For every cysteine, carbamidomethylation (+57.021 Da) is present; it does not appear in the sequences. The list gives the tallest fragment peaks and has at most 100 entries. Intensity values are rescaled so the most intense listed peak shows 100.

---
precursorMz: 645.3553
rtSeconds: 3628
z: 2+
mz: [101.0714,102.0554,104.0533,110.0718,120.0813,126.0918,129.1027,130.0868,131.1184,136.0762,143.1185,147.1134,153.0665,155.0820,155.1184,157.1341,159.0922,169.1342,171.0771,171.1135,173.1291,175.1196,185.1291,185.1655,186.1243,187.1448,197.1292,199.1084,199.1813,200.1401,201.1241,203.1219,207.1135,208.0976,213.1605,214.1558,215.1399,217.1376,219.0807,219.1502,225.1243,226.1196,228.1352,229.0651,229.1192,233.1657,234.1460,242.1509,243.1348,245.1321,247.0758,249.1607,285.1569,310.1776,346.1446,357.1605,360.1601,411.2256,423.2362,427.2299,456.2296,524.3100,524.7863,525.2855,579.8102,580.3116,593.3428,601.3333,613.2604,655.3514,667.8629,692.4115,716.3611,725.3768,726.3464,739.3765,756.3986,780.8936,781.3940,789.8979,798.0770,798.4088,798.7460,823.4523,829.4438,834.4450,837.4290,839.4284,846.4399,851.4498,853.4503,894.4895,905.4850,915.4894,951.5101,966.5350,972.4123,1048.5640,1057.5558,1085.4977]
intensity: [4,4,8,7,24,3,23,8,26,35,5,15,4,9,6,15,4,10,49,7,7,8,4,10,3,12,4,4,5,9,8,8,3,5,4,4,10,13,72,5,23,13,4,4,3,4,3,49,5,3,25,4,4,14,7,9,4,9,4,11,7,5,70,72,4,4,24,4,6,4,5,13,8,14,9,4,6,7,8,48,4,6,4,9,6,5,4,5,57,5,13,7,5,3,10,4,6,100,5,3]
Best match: IQPGAMVGLFTR 99%
Modified residues: none; Molecular formula: C58H96N16O15S; Precursor mass error: -0.1 ppm; Intensity explained: 37%; Cleavages seen: 8 of 11; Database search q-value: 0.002; Neutral mass: 1288.696 Da; Cleavage: one end was not made by the enzyme
Peak labels: 101.0714: imm Q, 104.0533: imm M, 120.0813: imm F, 175.1196: y1, 214.1558: a2, 225.1243: b2-17, 226.1196: internal-PGA, 242.1509: b2, 357.1605: internal-PGAM, 423.2362: y3, 456.2296: internal-PGAMV, 524.7863: y10^2, 525.2855: y10^2 13C, 579.8102: y11-18^2, 580.3116: y11-18^2 13C, 593.3428: y5, 692.4115: y6, 823.4523: y7, 894.4895: y8, 951.5101: y9, 1048.5640: y10

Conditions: Digestion enzyme: trypsin. Spectra were recorded on Orbitrap Fusion Lumos using HCD fragmentation.